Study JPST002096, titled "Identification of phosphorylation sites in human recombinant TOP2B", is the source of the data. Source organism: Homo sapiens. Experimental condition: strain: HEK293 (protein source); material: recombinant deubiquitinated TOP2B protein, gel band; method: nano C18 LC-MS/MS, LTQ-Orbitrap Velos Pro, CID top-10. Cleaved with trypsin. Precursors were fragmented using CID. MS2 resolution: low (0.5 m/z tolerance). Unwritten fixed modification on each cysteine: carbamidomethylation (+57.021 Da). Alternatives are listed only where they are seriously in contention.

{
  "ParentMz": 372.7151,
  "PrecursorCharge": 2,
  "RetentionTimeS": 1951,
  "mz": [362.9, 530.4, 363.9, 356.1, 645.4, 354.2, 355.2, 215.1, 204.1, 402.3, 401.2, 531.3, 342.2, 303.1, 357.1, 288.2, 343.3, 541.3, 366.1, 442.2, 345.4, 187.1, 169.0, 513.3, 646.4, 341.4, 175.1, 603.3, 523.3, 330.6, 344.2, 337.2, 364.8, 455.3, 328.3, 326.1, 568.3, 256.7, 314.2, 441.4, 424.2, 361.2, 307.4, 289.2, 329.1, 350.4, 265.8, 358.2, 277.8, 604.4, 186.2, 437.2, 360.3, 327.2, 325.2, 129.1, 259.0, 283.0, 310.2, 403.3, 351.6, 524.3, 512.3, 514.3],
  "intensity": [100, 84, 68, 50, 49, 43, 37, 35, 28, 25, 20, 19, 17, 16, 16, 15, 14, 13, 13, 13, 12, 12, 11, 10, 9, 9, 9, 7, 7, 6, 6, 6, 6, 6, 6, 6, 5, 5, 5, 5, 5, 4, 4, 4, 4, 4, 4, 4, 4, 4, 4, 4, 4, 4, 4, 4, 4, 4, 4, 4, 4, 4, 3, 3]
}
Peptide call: VDQVVGK [99%]
PTMs: none
Precursor mass error: -2.8 ppm
Intensity explained: 38%
Bond coverage: 5 of 6
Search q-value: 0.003
Termini: one end was not made by the enzyme
Assignments: 530.4 [y5] | 645.4 [y6] | 215.1 [b2] | 204.1 [y2] | 402.3 [y4] | 531.3 [y5 13C] | 303.1 [y3] | 541.3 [b5] | 442.2 [b4] | 187.1 [a2 or y2-NH3] | 513.3 [y5-NH3 or a5] | 646.4 [y6 13C] | 523.3 [b5-H2O] | 326.1 [b3-NH3] | 424.2 [b4-H2O] | 186.2 [y2-H2O] | 325.2 [b3-H2O] | 129.1 [y1-H2O] | 403.3 [y4 13C] | 512.3 [y5-H2O]